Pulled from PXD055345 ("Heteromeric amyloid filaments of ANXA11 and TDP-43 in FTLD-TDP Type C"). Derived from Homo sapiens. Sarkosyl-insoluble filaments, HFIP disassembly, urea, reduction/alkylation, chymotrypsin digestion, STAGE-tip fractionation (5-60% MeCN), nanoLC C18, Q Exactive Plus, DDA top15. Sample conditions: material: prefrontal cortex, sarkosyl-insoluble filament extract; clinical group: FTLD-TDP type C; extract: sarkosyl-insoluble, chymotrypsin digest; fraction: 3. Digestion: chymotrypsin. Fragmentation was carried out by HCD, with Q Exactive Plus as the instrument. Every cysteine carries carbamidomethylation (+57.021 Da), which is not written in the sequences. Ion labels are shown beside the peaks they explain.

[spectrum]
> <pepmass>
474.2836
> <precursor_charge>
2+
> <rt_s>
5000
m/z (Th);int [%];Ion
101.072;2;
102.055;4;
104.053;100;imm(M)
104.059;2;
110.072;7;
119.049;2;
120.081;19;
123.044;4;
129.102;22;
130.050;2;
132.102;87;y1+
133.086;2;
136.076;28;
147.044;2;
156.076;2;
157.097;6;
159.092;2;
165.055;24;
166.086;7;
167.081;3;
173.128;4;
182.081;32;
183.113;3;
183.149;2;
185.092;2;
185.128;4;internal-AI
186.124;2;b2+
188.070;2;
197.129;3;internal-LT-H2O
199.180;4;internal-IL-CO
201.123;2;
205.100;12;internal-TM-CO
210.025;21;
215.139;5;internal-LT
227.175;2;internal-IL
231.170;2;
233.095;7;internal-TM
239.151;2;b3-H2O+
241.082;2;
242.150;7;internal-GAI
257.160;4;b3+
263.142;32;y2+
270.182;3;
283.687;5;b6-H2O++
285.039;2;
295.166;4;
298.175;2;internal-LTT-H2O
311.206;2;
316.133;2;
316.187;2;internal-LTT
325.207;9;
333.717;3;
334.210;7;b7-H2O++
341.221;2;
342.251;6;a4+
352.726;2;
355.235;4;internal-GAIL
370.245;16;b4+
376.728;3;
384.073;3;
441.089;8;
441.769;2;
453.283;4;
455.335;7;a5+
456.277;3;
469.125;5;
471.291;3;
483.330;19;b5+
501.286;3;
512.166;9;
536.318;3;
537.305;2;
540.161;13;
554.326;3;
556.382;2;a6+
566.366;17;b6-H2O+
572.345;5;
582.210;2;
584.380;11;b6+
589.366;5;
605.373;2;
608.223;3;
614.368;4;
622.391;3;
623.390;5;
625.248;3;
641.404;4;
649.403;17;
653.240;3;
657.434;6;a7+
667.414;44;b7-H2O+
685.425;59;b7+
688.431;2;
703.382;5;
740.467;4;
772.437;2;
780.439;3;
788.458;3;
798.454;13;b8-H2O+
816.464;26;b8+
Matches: {"KGAILTTML": "99%"}
Chemical formula: C42H78N10O12S
Precursor error: +0.5 ppm
Share of listed intensity explained: 58%
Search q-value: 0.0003
Residues the ladder does not order: K1-G2